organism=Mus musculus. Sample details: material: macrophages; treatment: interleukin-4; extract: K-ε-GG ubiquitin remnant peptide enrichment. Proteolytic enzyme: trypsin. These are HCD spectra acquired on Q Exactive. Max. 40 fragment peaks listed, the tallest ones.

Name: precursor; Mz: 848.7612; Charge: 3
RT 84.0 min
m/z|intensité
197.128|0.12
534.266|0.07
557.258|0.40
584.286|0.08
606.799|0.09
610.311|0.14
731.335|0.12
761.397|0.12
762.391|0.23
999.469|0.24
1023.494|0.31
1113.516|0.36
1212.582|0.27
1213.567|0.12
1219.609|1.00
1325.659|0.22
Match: MGYPHISVNNVLPVFDNLMQQK (high)
Precursor error: -1.9 ppm
Explained intensity: 85%
Bonds covered: 7 of 21
Matched peaks:
- y4, 534.27
- y6, 761.40
- y8, 1023.49
- y10, 1219.61
- y10²⁺, 610.31
- b9, 999.47
- b10, 1113.52
- b10²⁺, 557.26
- b11, 1212.58
- b11²⁺, 606.80
- b12, 1325.66
- int. PV, 197.13